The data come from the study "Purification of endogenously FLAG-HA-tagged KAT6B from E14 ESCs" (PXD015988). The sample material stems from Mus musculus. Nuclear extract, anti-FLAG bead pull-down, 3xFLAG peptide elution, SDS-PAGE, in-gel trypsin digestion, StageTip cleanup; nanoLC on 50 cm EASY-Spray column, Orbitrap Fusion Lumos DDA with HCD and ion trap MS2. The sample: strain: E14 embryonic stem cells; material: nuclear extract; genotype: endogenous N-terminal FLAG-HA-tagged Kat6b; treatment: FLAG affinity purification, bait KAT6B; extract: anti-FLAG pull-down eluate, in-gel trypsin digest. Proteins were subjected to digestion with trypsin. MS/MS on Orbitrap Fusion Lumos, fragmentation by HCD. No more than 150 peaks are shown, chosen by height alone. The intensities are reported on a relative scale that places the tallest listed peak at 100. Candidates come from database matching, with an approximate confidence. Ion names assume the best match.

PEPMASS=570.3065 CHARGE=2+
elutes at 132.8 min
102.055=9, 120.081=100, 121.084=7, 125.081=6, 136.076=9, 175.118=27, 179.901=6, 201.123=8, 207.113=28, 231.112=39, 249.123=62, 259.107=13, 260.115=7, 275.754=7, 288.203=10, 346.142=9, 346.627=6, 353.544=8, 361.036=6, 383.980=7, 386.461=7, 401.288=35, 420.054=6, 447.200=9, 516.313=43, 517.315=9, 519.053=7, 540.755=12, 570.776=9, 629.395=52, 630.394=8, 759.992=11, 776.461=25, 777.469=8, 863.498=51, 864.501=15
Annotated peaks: 102.06 a1, 120.08 immonium F, 121.08 immonium F 13C, 175.12 y1, 249.12 a2, 259.11 b2-H2O, 288.20 y2, 346.14 b3-H2O, 401.29 y3, 516.31 y4, 517.32 y4 13C, 629.40 y5, 630.39 y5 13C, 776.46 y6, 777.47 y6 13C, 863.50 y7, 864.50 y7 13C
Proposed peptide: EFSFLDILR - confident
PTMs: none
Elemental formula: C54H82N12O15
Monoisotopic mass: 1138.6023 Da
Share of listed intensity explained: 71%
Bonds covered: 7 of 8
Protein: TBC1 domain family member 15 (Tbc1d15, Q9CXF4)
Organism: Mus musculus
Order not shown by the fragments: E1-F2